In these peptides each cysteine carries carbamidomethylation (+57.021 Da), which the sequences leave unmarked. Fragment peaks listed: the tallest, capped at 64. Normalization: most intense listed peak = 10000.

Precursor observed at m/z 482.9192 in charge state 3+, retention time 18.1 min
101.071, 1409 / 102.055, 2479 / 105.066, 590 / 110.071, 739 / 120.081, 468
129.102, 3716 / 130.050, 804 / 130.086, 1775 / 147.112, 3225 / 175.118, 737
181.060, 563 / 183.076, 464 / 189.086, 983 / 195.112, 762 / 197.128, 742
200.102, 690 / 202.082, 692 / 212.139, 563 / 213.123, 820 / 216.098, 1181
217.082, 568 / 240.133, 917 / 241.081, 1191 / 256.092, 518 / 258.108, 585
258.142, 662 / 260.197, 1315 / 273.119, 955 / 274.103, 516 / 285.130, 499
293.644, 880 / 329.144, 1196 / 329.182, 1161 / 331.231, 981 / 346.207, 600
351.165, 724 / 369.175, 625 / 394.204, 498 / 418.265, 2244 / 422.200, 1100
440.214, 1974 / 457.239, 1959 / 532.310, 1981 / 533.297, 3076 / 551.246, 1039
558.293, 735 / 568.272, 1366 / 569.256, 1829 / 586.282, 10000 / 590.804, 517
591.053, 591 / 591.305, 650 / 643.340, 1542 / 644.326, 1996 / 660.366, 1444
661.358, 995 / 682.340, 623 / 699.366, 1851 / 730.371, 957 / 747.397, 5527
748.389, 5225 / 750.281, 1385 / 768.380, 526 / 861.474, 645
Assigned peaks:
ion	m/z
y1+ +K	147.112
y2+ +I	260.197
y3+ +A	331.231
y4+ +S	418.265
y5+ +N(deam)	533.297
y7+ +SQ	748.389
y8+ +L	861.474
b2+ +KE	258.142
b3+ +A	329.182
b4+ +Q	457.239
b5+ +E	586.282
b5++	293.644
b6+ +L	699.366
y1-H2O+	129.102
y1-NH3+	130.086
y6-H2O+	643.340
y6-NH3+	644.326
y7-H2O+	730.371
b2-H2O+	240.133
b4-NH3+	440.214
b5-H2O+	568.272
b5-NH3+	569.256
b5-NH3++	285.130
b6-NH3+	682.340
b7-H2O+	768.380
internal AQ	200.102
internal SQ	216.098
internal N(deam)SA-H2O	256.092
internal QE	258.108
internal N(deam)SA	274.103
internal EAQ	329.144
imm Q	101.071
imm E	102.055
Top candidate: KEAQELSQN(deam)SAIK 75%; alternatively KEAQELSQ(deam)NSAIK 25%
The fragments leave the site open.
From protein: Nucleolar RNA helicase 2 (DDX21, Q9NR30) | Location: 449-461 | Taxon: Homo sapiens | Observed mass: 1445.736 Da

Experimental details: Sample species: Homo sapiens. Recorded for this sample: method: label-free. Proteolysis: trypsin. Precursor fragmentation: HCD.